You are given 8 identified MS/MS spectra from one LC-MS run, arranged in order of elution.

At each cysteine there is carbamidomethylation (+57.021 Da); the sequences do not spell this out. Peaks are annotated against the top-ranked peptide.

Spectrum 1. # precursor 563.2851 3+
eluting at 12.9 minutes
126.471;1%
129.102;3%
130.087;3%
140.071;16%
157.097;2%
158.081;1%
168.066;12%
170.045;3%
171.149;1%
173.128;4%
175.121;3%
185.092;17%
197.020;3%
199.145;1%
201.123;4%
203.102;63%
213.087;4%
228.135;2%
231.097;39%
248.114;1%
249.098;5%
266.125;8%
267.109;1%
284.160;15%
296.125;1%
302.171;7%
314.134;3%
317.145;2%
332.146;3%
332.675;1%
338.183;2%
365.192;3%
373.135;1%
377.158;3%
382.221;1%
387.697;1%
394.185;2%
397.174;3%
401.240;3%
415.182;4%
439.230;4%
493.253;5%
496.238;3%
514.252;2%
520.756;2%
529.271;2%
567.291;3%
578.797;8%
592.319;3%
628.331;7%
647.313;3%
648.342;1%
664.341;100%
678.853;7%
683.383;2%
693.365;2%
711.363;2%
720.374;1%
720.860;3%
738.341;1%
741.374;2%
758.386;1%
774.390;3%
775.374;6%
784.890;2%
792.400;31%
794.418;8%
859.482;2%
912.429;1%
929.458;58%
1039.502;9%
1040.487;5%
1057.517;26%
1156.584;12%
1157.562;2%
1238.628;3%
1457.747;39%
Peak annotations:
y1: 175.121
y2: 338.183
y3: 439.230
y4: 567.291
y5: 664.341
y5^2+: 332.675
y6: 792.400
y7: 929.458
y8: 1057.517
y9: 1156.584
y9^2+: 578.797
y10^2+: 628.331
y11^2+: 678.853
y12: 1457.747
b2: 231.097
b3: 332.146
y5-NH3: 647.313
y6-H2O: 774.390
y6-NH3: 775.374
y6-H2O^2+: 387.697
y7-NH3: 912.429
y8-H2O: 1039.502
y8-NH3: 1040.487
y10-NH3: 1238.628
y12-H2O^2+: 720.374
y12-NH3^2+: 720.860
y13-H2O^2+: 784.890
b2-H2O: 213.087
b3-H2O: 314.134
b4-H2O: 415.182
b5-H2O: 514.252
b7-H2O: 741.374
a2: 203.102
VV-CO internal: 171.149
TV-CO internal: 173.128
VV internal: 199.145
TV internal: 201.123
VQ internal: 228.135
QH internal: 266.125
TTV-H2O internal: 284.160
TTV internal: 302.171
VQH internal: 365.192
QHQ internal: 394.185
TTVV internal: 401.240
VQHQ internal: 493.253
What it could be:
1) TETTVVQHQPQTYR [very strong]
Species: Sordaria macrospora

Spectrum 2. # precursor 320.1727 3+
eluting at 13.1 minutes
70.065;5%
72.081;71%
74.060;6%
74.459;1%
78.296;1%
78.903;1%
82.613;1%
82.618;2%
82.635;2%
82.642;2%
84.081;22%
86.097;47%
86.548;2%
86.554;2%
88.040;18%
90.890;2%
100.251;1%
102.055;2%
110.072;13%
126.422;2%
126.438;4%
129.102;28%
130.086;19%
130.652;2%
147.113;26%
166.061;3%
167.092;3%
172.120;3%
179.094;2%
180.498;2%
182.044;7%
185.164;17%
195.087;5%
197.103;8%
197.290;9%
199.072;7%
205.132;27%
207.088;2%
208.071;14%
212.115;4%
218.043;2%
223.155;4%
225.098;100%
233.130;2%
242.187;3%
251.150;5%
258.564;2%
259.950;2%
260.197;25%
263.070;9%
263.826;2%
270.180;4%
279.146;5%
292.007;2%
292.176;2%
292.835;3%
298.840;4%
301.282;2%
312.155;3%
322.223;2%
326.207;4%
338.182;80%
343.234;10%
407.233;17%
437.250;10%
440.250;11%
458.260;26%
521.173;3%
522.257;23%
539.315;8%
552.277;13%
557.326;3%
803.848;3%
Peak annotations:
y1: 147.113
y1^2+: 74.060
y2: 260.197
y3: 407.233
y4: 522.257
b2: 225.098
b3: 338.182
b4: 437.250
b5: 552.277
y1-H2O: 129.102
y1-NH3: 130.086
y2-H2O: 242.187
y3-CH4SO: 343.234
y4-CH4SO: 458.260
y5-CH4SO: 557.326
b2-H2O: 207.088
a2: 197.103
precursor-CH4SO^3+: 298.840
HL-CO internal: 223.155
HL internal: 251.150
DM[Oxidation] internal: 263.070
immonium V: 72.081
immonium K-NH3: 84.081
immonium L/I: 86.097
immonium D: 88.040
immonium H: 110.072
What it could be:
1) SHLVDM[Oxidation]LK [very strong]
Species: Sordaria macrospora

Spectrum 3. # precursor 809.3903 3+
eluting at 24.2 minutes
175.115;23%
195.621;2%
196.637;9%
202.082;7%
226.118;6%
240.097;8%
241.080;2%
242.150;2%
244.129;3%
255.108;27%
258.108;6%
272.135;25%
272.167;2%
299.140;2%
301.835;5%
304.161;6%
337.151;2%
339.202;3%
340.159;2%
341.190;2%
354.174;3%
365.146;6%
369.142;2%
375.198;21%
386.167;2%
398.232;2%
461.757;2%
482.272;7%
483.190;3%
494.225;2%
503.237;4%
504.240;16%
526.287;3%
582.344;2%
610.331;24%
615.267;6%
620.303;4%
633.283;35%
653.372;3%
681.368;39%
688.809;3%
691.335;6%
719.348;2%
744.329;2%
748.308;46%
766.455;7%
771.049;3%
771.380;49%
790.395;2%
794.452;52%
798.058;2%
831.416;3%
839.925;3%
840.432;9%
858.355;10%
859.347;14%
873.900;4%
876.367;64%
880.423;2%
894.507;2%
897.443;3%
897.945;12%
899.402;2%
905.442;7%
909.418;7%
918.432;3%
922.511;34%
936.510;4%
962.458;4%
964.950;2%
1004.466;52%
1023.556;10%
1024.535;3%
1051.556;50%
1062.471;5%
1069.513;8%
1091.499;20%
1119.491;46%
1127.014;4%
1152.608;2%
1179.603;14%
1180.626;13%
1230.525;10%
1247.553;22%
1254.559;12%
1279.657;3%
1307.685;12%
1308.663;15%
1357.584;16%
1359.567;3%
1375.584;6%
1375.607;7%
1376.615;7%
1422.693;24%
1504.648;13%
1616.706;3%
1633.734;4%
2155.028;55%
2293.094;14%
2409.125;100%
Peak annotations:
y2: 304.161
y3: 375.198
y4: 504.240
y5: 633.283
y6: 748.308
y7: 876.367
y8: 1004.466
y9: 1119.491
y10: 1247.553
y11: 1375.607
y12: 1504.648
y18: 2155.028
y19^3+: 771.049
b2: 272.135
b4: 482.272
b5: 610.331
b6: 681.368
b6^2+: 341.190
b7: 794.452
b8: 922.511
b8^2+: 461.757
b9: 1051.556
b10: 1179.603
b12: 1422.693
b14^2+: 839.925
b15^2+: 897.443
y5-H2O: 615.267
y7-H2O: 858.355
y7-NH3: 859.347
y8-NH3^2+: 494.225
y10-NH3: 1230.525
y18-NH3^2+: 1069.513
b2-NH3: 255.108
b14-NH3^2+: 831.416
a6: 653.372
a7: 766.455
a9: 1023.556
QE-H2O internal: 240.097
LQ internal: 242.150
DK internal: 244.129
QE internal: 258.108
PLQ internal: 339.202
QEQ internal: 386.167
y11 13C: 1376.615
What it could be:
1) DRPLQALQEQQDKQDEEAER [very strong]
Species: Sordaria macrospora

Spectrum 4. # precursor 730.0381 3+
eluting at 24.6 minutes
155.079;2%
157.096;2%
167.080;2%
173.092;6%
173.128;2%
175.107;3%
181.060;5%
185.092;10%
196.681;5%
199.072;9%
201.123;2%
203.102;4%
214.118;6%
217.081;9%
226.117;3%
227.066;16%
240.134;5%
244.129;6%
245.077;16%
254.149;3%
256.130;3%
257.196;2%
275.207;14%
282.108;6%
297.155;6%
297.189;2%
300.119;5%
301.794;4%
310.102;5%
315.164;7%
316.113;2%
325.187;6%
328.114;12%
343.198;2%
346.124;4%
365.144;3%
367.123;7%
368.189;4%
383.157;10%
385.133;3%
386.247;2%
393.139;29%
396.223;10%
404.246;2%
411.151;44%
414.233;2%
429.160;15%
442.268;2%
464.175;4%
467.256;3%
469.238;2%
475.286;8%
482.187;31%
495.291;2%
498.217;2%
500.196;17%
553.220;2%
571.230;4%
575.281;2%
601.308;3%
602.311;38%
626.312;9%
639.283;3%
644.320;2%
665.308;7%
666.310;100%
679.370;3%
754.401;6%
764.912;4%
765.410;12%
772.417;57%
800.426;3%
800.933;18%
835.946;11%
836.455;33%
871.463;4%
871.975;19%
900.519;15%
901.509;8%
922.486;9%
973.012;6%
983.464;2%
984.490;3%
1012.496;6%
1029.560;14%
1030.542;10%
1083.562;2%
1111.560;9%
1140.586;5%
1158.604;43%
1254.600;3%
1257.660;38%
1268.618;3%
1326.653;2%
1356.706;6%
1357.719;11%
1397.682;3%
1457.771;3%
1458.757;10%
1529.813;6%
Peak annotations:
y2: 275.207
y3: 404.246
y4: 475.286
y7: 772.417
y8: 900.519
y9: 1029.560
y10: 1158.604
y11: 1257.660
y13: 1457.771
y14^2+: 764.912
y15^2+: 800.426
y16^2+: 835.946
y17^2+: 871.463
b2: 245.077
b3: 346.124
y2-H2O: 257.196
y3-H2O: 386.247
y7-H2O: 754.401
y10-H2O: 1140.586
b2-H2O: 227.066
b3-H2O: 328.114
b4-H2O: 429.160
b5-H2O: 500.196
b6-H2O: 571.230
b11-H2O: 1012.496
a2: 217.081
AAA internal: 214.118
TAA-H2O internal: 226.117
TAA internal: 244.129
KPA internal: 297.189
TAAA internal: 315.164
AATV internal: 343.198
PAEAE internal: 498.217
PAEAEK internal: 626.312
What it could be:
1) EDTTAAAATVVEEKPAEAEKK [very strong]
Species: Sordaria macrospora

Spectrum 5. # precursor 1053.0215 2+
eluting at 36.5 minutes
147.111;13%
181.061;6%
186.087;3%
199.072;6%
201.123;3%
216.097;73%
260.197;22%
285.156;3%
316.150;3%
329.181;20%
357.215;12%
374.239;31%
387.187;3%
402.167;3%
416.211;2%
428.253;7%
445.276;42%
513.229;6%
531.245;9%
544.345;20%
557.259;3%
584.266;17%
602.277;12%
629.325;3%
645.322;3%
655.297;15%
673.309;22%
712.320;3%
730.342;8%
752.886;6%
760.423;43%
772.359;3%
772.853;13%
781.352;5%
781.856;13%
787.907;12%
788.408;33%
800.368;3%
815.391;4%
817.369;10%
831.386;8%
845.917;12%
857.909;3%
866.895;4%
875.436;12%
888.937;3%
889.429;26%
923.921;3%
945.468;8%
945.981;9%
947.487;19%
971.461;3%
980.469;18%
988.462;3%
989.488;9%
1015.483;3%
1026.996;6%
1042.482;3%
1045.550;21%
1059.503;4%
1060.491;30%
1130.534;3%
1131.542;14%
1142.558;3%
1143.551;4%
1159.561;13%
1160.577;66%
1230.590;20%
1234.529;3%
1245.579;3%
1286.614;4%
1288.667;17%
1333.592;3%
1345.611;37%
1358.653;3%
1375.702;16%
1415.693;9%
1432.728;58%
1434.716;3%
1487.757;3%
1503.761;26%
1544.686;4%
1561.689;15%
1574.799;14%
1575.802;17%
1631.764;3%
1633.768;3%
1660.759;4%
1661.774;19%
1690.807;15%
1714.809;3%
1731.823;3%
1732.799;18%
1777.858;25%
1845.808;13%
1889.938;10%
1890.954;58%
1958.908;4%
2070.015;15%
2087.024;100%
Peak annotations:
y1: 147.111
y2: 260.197
y3: 374.239
y4: 445.276
y5: 544.345
y7: 760.423
y8: 875.436
y10: 1045.550
y11: 1160.577
y12: 1288.667
y13: 1375.702
y14: 1432.728
y15: 1503.761
y16: 1574.799
y16^2+: 787.907
y18^2+: 888.937
y19: 1889.938
b2: 216.097
b3: 329.181
b4: 416.211
b5: 531.245
b6: 602.277
b7: 673.309
b8: 730.342
b9: 817.369
b10: 945.468
b11: 1060.491
b12: 1159.561
b13: 1230.590
b14: 1345.611
b16: 1561.689
b16^2+: 781.352
b17: 1660.759
b18: 1731.823
b20: 1958.908
y3-NH3: 357.215
y4-NH3: 428.253
y11-H2O: 1142.558
y11-NH3: 1143.551
y13-NH3: 1358.653
y14-NH3: 1415.693
b2-NH3: 199.072
b5-H2O: 513.229
b6-H2O: 584.266
b7-H2O: 655.297
b8-H2O: 712.320
b11-H2O: 1042.482
b16-NH3: 1544.686
b16-H2O^2+: 772.359
b20-NH3^2+: 971.461
a7: 645.322
AN internal: 186.087
LS internal: 201.123
VAN internal: 285.156
LSD internal: 316.150
LSDA internal: 387.187
y16 13C: 1575.802
What it could be:
1) SQLSDAAGSKDVADSEVANLK [very strong]
Species: Sordaria macrospora

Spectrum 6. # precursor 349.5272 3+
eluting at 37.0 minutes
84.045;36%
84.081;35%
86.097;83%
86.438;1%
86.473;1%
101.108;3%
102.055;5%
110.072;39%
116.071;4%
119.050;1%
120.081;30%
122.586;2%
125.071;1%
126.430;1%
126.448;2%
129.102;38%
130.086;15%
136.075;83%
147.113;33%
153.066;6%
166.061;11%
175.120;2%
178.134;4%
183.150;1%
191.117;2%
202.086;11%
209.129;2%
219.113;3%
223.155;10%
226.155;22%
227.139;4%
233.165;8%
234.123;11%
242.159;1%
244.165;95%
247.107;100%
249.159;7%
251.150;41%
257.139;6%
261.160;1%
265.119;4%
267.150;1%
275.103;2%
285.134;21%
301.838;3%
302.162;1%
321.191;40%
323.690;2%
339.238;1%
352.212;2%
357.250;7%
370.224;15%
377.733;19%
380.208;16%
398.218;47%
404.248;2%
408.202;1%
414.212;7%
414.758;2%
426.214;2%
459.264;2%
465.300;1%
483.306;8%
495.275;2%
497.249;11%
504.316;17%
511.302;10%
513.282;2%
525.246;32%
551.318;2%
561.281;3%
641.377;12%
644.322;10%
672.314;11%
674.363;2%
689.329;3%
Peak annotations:
y1: 147.113
y2: 244.165
y2^2+: 122.586
y3: 357.250
y4: 504.316
y5: 641.377
y5^2+: 321.191
y6^2+: 377.733
y7^2+: 459.264
y1-H2O: 129.102
y1-NH3: 130.086
y2-H2O: 226.155
y2-NH3: 227.139
y3-H2O: 339.238
b2-H2O: 275.103
b4-H2O: 525.246
b5-H2O: 672.314
a1: 102.055
a2: 265.119
LH-CO internal: 223.155
FI-CO internal: 233.165
LH internal: 251.150
HF-CO internal: 257.139
FI internal: 261.160
HF internal: 285.134
LHF internal: 398.218
YLH internal: 414.212
LHFI internal: 511.302
YLHF internal: 561.281
immonium E-H2O: 84.045
immonium K-NH3: 84.081
immonium L/I: 86.097
immonium K: 101.108
immonium H: 110.072
immonium F: 120.081
immonium Y: 136.075
What it could be:
1) EYLHFIPK [very strong]
Species: Sordaria macrospora

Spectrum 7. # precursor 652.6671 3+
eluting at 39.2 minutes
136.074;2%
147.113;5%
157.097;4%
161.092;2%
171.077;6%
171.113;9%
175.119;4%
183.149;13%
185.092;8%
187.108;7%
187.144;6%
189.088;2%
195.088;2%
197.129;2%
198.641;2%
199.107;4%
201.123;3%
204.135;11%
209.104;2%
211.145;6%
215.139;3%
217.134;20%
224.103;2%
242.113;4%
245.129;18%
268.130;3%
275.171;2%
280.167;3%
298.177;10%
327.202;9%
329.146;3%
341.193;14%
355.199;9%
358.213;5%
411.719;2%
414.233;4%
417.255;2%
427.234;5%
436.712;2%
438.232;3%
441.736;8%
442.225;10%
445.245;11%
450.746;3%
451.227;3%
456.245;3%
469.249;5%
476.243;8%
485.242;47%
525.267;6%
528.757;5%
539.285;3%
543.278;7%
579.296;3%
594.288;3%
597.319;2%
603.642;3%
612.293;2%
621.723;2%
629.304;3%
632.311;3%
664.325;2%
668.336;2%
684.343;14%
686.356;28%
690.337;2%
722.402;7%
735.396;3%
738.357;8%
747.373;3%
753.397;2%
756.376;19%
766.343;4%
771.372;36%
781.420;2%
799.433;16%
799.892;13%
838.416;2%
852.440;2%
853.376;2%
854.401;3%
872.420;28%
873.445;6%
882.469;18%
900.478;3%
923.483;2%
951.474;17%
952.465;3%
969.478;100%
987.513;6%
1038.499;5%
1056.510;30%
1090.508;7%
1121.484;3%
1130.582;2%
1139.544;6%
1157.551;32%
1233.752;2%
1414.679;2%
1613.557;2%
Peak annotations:
y1: 147.113
y2: 204.135
y3: 341.193
y4: 469.249
y5: 597.319
y6: 684.343
y7: 771.372
y8: 872.420
y8^2+: 436.712
y9: 969.478
y9^2+: 485.242
y10: 1056.510
y10^2+: 528.757
y11: 1157.551
y13^2+: 664.325
y14: 1414.679
y15^2+: 756.376
y16^2+: 799.892
y18^3+: 603.642
b2: 245.129
b3: 358.213
b4: 445.245
b7: 686.356
b8: 799.433
b9: 900.478
b10: 987.513
y2-NH3: 187.108
y8-H2O: 854.401
y9-H2O: 951.474
y9-H2O^2+: 476.243
y10-H2O: 1038.499
y11-H2O: 1139.544
y15-H2O^2+: 747.373
b4-H2O: 427.234
b7-H2O: 668.336
b8-H2O: 781.420
b9-H2O: 882.469
a2: 217.134
SP-CO internal: 157.097
TS-CO internal: 161.092
TS-H2O internal: 171.077
GI internal: 171.113
PI-CO internal: 183.149
SP internal: 185.092
IT-CO internal: 187.144
TS internal: 189.088
HG internal: 195.088
IT-H2O internal: 197.129
PT internal: 199.107
IS internal: 201.123
PI internal: 211.145
IT internal: 215.139
PSG-H2O internal: 224.103
PSG internal: 242.113
PIS-H2O internal: 280.167
PIS internal: 298.177
SPSG internal: 329.146
PSGI internal: 355.199
PSGIT internal: 456.245
PISPSG internal: 539.285
PSGITS internal: 543.278
What it could be:
1) FPISPSGITSPTSSQQHGK [very strong]
Species: Sordaria macrospora

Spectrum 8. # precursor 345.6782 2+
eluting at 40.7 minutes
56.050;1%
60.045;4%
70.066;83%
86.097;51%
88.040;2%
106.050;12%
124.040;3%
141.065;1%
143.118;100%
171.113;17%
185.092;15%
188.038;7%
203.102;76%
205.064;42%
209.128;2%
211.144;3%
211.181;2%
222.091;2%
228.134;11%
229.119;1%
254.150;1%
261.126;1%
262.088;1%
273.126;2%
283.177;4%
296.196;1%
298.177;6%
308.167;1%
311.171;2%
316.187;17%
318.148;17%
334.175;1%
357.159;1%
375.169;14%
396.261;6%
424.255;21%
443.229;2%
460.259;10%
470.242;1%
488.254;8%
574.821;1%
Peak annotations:
y1: 106.050
y2: 203.102
y3: 316.187
b2: 171.113
b3: 228.134
b4: 375.169
b5: 488.254
y1-H2O: 88.040
y2-H2O: 185.092
y3-H2O: 298.177
b4-CH4SO: 311.171
b4-H2O: 357.159
b5-CH4SO: 424.255
b5-H2O: 470.242
a2: 143.118
a5: 460.259
GM[Oxidation] internal: 205.064
LP internal: 211.144
M[Oxidation]L internal: 261.126
LGM[Oxidation] internal: 318.148
immonium S: 60.045
immonium P: 70.066
immonium L/I: 86.097
What it could be:
1) GLGM[Oxidation]LPS [very strong]
Species: Sordaria macrospora

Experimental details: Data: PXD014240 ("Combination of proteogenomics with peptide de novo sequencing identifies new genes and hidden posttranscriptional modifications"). In terms of species, the sample is from Sordaria macrospora. The sample: strain: R19027 (wild type); genotype: wild type; genome: PRJNA391581; material: mycelium; time: 7 days; medium: BMM liquid medium; method: trypsin digestion, pH 8. Proteolytic enzyme: trypsin.